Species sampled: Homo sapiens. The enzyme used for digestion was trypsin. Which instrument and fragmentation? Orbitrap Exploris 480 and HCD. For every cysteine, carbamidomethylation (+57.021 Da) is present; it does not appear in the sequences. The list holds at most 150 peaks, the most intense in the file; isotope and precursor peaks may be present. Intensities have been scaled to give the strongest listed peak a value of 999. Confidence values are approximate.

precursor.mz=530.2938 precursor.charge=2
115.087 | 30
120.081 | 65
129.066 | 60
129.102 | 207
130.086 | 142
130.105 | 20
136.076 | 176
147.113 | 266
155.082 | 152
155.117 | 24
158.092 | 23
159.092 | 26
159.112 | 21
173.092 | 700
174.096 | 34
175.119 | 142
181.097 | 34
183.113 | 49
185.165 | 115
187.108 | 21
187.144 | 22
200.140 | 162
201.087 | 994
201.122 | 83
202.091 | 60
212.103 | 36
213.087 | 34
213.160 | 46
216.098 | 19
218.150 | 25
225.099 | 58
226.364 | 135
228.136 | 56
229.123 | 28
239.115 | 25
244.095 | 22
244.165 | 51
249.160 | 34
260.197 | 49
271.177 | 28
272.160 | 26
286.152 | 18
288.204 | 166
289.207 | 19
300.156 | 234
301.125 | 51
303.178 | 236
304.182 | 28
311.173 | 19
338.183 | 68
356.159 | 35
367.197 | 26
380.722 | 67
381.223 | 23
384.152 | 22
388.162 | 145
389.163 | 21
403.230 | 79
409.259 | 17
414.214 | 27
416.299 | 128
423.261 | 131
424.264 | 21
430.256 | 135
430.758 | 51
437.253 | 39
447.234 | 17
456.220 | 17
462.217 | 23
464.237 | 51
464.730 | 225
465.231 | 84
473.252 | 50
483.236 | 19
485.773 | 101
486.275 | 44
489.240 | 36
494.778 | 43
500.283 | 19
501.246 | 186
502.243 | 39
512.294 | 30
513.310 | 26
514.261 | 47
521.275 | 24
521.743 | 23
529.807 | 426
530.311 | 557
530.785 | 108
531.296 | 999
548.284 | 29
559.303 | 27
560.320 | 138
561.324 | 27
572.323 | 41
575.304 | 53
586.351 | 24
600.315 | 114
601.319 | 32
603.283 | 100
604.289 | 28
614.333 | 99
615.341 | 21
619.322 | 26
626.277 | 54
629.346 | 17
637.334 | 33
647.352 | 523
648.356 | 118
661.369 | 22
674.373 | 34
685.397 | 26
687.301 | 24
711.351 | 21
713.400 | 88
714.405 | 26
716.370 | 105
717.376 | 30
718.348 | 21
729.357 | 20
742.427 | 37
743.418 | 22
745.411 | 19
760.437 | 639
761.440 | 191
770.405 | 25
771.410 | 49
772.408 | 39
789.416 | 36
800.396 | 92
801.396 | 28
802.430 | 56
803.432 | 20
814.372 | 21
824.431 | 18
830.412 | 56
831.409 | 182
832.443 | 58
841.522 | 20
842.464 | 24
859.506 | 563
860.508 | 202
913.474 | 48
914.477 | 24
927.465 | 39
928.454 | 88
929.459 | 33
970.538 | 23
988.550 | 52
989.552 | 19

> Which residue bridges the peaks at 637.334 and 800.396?
The residue matching the gap of 163.062 is tyrosine (Y), residue mass 163.063.

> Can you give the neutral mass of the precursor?
By the relation M = (m/z − 1.00728) × 2, M is 1058.573 Da.

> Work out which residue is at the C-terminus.
Lysine [K].

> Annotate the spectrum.
129.10 y1-18
130.09 y1-17
130.11 y1-18 isotope
136.08 Imm-Y
147.11 y1
173.09 a2
174.10 a2 isotope
183.11 internal LS-18
185.17 internal VL-28
201.09 b2
201.12 internal LS
202.09 b2 isotope
213.16 internal VL
225.10 internal SH
260.20 y2
272.16 a3
300.16 b3
338.18 internal LSH
380.72 y6^2+
381.22 y6^2+ isotope
388.16 internal SHY
389.16 internal SHY isotope
414.21 internal HYI
423.26 y3
424.26 y3 isotope
430.26 y7^2+
430.76 y7^2+ isotope
437.25 internal VLSH
485.77 y8-18^2+
486.28 y8-18^2+ isotope
494.78 y8^2+
501.25 internal LSHY
560.32 y4
561.32 y4 isotope
619.32 b6-18
629.35 y5-18
637.33 b6
647.35 y5
648.36 y5 isotope
742.43 y6-18
760.44 y6
761.44 y6 isotope
800.40 b7
801.40 b7 isotope
859.51 y7
860.51 y7 isotope
913.47 b8
914.48 b8 isotope
970.54 y8-18
988.55 y8
989.55 y8 isotope

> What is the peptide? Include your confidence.
AEVLSHYIK
Confidence: very strong, 99%
Runners-up: -

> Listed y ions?
y1, y2, y3, y4, y5, y6, y7 and y8.

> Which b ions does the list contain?
b2, b3, b6, b7 and b8.

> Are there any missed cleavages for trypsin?
Zero missed sites.